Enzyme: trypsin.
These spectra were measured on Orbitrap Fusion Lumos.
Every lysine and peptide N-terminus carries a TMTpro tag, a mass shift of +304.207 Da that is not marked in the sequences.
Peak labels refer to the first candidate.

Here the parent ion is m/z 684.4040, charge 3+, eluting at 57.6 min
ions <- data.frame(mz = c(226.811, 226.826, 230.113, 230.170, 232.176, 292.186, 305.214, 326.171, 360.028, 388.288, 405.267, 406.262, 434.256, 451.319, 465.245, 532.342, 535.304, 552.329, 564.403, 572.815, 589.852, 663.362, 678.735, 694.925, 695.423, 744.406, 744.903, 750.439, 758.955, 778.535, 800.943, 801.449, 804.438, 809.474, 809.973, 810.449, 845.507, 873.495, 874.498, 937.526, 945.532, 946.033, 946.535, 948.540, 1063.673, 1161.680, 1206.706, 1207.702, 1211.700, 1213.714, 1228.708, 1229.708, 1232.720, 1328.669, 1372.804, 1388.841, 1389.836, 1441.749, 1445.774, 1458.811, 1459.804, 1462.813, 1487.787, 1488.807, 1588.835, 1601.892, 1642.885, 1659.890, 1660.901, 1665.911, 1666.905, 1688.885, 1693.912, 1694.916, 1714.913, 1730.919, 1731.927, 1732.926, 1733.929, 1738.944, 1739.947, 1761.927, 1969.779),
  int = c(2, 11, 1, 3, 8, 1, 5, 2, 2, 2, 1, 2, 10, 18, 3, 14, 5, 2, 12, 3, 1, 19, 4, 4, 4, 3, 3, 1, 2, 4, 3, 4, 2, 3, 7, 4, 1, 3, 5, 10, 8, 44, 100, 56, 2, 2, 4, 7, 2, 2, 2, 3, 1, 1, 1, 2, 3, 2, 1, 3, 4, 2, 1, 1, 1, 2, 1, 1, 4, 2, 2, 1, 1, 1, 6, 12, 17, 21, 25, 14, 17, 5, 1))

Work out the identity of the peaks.
663.362 (b3); 451.319 (y1); 532.342 (y6++); 564.403 (y2); 434.256 (b1); 535.304 (b2); 305.214 (intact tag); 778.535 (y4); 695.423 (y9++ 13C); 678.735 (prec-NH3+++); 694.925 (y9++); 1459.804 (a10); 801.449 (b11++ 13C); 572.815 (b7++); 873.495 (b5); 800.943 (b11++); 744.903 (b10++ 13C); 1389.836 (y9 13C); 809.474 (y11++); 744.406 (b10++); 1063.673 (y6); 326.171 (internal-PID); 1388.841 (y9); 406.262 (a1); 758.955 (y10++); 1161.680 (y7-NH3); 750.439 (y10-NH3++); 589.852 (y7++); 845.507 (a5); 1487.787 (b10)

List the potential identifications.
ETQPIDRETLLK
Probability correct: 0.99
Close rivals: nothing close

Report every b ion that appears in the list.
b1, b2, b3, b5, b7, b10 and b11.

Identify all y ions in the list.
y1, y2, y4, y6, y7, y9, y10 and y11.

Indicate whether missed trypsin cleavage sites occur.
Yes: after R7 (1 in all).